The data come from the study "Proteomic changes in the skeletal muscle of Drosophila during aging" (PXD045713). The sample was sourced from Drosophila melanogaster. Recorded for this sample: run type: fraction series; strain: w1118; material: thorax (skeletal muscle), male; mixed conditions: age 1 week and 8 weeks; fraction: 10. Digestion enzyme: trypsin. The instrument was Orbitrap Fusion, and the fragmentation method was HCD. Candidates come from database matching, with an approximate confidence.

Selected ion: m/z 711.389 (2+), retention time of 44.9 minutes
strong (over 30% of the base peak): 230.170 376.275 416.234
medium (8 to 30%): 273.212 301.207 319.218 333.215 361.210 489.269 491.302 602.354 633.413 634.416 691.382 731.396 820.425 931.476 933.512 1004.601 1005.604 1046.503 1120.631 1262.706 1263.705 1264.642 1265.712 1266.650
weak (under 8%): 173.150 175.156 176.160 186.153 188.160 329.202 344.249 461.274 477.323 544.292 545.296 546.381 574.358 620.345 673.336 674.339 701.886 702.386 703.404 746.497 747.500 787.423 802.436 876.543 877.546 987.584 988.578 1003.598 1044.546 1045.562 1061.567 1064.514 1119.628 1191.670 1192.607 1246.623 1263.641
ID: (tmt)-MQLEAEDK(tmt) - 99%
Mods: a TMT 6/10/11-plex tag on the N-terminus and a TMT 6/10/11-plex tag on K8 | Calculated mass: 1420.7638 Da | Share of listed intensity explained: 48% | Bonds covered: 7 of 7 | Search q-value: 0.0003 | From protein: Uncharacterized protein, isoform D (Dmel\CG18304, M9PCE3) | Location: 921-928 | Neutral mass: 1420.763 Da
Peaks accounted for: 230.17 is cleaved tag; 376.28 is y1; 489.27 is b2; 731.40 is b4; 361.21 is b1; 1046.50 is b7; 691.38 is y4; 602.35 is b3; 820.43 is y5; 931.48 is b6; 333.22 is a1; 491.30 is y2; 933.51 is y6; 802.44 is b5; 1061.57 is y7; 620.35 is y3; 702.39 is parent-H2O++; 574.36 is a3; 461.27 is a2; 1044.55 is y7-NH3; 703.40 is a4
Another precursor seems to contribute: (tmt)-ADQEISGLK(tmt), 2+, precursor 709.92. Ions: 416.23 is b2; 544.29 is b3; 546.38 is y3; 633.41 is y4; 673.34 is b4; 746.50 is y5; 1003.60 is y7